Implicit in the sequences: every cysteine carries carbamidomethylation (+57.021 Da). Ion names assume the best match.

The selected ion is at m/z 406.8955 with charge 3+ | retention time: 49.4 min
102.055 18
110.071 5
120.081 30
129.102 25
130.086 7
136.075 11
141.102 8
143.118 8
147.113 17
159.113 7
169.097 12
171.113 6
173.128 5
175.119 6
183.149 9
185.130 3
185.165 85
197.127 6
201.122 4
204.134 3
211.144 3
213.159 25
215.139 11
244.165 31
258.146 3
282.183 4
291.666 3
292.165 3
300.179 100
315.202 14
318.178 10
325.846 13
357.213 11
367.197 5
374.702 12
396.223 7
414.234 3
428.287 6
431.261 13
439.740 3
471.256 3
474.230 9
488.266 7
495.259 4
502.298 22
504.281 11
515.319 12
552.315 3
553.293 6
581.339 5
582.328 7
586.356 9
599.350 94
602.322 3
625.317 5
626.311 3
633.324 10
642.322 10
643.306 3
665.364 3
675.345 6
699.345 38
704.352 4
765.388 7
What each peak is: 147.113: y1 +K; 244.165: y2 +P; 315.202: y3 +A; 428.287: y4 +L; 515.319: y5 +S; 586.356: y6 +A; 258.146: b2 +KE; 357.213: b3 +V; 504.281: b4 +F; 633.324: b5 +E; 488.266: b9^2+; 129.102: y1-18; 130.086: y1-17; 282.183: internal LAP; 102.055: imm E; 120.081: imm F
Putative peptide: KEVFEASLAPK (near certain)
Mods: none
Precursor mass error: -0.8 ppm
Share of listed intensity explained: 25%
Bond coverage: 9 of 10
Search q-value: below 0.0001
Order not fixed by the main ion series: K1-E2
Probably co-isolated: LGFQGYK [z=2] - 171.113: b2; 367.197: y3; 495.259: y4; 642.322: y5; 699.345: y6

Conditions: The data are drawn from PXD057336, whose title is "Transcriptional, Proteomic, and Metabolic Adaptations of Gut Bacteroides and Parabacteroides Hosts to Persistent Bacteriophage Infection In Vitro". Cleavage enzyme: trypsin. The measurements used Orbitrap Exploris 480 as the mass spectrometer and HCD for fragmentation.